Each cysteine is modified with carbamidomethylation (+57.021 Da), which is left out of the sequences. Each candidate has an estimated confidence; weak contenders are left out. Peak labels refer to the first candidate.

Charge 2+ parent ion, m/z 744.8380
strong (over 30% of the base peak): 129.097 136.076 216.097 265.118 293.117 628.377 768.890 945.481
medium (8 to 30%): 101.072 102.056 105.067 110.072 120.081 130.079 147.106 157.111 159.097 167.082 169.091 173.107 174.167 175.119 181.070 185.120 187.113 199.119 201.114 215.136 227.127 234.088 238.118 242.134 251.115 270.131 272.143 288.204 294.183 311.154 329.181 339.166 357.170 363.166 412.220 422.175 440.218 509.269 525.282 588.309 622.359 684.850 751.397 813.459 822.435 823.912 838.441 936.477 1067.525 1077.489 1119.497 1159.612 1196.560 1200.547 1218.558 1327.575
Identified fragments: 294.18 = y2+ +FK, 509.27 = y4+ +SQ, 622.36 = y5+ +I, 751.40 = y6+ +E, 822.44 = y7+ +A, 936.48 = y8+ +N, 1067.53 = y9+ +M, 1196.56 = y10+ +E, 293.12 = b2+ +YE, 265.12 = a2+, 329.18 = ISQ internal, 363.17 = SQF internal, 101.07 = imm(Q), 102.06 = imm(E), 120.08 = imm(F), 136.08 = imm(Y)
What it could be:
* YEEMNAEISQFK (prob. 0.99)
Modified residues: none | Molecular formula: C65H97N15O23S | Mass error: +0.8 ppm | From protein: Guanylate-binding protein 6 (GBP6, Q6ZN66)

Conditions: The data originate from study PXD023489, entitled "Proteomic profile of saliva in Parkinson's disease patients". Biological source: Homo sapiens. Experimental condition: material: saliva. Digest: trypsin. Analysis was carried out on Q Exactive.